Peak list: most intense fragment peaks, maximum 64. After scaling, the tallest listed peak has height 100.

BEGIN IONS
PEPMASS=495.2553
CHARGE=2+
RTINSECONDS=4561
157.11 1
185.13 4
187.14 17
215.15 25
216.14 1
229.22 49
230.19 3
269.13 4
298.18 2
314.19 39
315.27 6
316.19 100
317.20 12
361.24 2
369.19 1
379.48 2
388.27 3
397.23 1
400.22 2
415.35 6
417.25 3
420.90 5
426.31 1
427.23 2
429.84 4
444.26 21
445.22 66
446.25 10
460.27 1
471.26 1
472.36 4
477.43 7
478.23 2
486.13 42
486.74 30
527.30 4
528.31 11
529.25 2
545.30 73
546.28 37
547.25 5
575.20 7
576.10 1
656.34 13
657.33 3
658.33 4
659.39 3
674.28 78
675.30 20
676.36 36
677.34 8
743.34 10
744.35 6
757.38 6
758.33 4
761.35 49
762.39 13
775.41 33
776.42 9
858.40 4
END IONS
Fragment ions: 229.22 -> y(2)+ +PL; 316.19 -> y(3)+ +S; 444.26 -> y(4)+ +Q; 545.30 -> y(5)+ +T; 676.36 -> y(6)+ +M; 775.41 -> y(7)+ +V; 215.15 -> b(2)+ +DV; 314.19 -> b(3)+ +V; 445.22 -> b(4)+ +M; 674.28 -> b(6)+ +TQ; 761.35 -> b(7)+ +S; 858.40 -> b(8)+ +P; 527.30 -> y(5)-H2O+; 658.33 -> y(6)-H2O+; 757.38 -> y(7)-H2O+; 656.34 -> b(6)-H2O+; 743.34 -> b(7)-H2O+; 187.14 -> a(2)+; 417.25 -> a(4)+; 528.31 -> b(5)-H2O+ or y(5)-NH3+; 486.13 -> precursor-H2O++; 446.25 -> b(4)+ M+1; 675.30 -> b(6)+ M+1; 677.34 -> y(6)+ M+1; 762.39 -> b(7)+ M+1; 776.42 -> y(7)+ M+1
Rank 1: DVVMTQSPL
How sure: near certain, 99%
Calculated mass: 988.4899 Da
Share of listed intensity explained: 81%
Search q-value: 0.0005
Termini: one end was not made by the enzyme
Order not fixed by the main ion series: D1-V2

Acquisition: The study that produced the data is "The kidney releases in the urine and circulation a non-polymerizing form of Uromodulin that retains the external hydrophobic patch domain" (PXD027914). organism=Homo sapiens. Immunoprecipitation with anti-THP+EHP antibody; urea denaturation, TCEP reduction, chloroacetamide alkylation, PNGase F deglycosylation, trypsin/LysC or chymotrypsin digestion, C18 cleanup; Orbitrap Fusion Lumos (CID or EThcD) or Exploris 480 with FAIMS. Digestion protease: chymotrypsin. Tandem mass spectra were obtained by CID. Fragment m/z values are accurate only to about 0.5.